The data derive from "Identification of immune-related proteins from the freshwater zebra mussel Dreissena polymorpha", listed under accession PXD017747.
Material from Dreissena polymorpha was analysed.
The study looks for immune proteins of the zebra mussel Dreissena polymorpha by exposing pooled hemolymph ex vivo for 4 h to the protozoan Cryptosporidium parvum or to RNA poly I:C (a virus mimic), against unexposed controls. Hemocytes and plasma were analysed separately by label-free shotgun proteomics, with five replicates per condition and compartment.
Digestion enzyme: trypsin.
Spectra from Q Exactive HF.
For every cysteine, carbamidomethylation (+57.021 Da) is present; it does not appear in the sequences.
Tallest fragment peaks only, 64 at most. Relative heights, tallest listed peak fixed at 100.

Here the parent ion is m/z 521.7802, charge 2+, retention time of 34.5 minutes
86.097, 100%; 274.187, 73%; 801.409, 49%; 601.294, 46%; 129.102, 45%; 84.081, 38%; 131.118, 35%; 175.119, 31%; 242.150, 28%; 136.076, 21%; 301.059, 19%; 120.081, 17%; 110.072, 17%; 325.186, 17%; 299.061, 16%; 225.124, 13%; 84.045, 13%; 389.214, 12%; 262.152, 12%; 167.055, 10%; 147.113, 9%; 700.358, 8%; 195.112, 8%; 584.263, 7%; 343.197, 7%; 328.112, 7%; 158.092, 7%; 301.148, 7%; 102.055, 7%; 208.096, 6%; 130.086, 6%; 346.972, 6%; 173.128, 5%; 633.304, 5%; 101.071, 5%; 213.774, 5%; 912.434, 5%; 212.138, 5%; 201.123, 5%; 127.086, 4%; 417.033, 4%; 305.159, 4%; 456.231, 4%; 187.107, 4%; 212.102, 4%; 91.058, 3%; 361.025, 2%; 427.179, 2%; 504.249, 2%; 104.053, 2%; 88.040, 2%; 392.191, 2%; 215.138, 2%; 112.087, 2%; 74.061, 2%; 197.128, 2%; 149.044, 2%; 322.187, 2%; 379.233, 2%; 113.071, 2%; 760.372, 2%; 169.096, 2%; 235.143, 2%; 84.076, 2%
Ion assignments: 74.061 [imm. T], 84.045 [imm. Q-NH3], 86.097 [imm. L/I], 88.040 [imm. D], 101.071 [imm. Q], 112.087 [imm. R-NH3], 158.092 [y1-NH3], 173.128 [internal TV-CO], 175.119 [y1], 197.128 [internal VP], 201.123 [internal TV], 225.124 [b2-NH3], 242.150 [b2], 274.187 [y2], 301.148 [y5^2], 325.186 [b3-H2O], 328.112 [internal PDD], 343.197 [b3], 389.214 [y3], 427.179 [internal VPDD], 456.231 [y8-H2O^2], 584.263 [y5-NH3], 601.294 [y5], 700.358 [y6], 801.409 [y7], 912.434 [y8-NH3]
Candidate: LQTVPDDVR (confidence 99%)
Elemental formula: C44H75N13O16 | Theoretical neutral mass: 1041.5455 Da | Error: +0.4 ppm | Share of listed intensity explained: 58% | Bond coverage: 6 of 8 | Species: Dreissena polymorpha | Precursor neutral mass: 1041.546 Da | Order not fixed by the main ion series: L1-Q2, P5-D6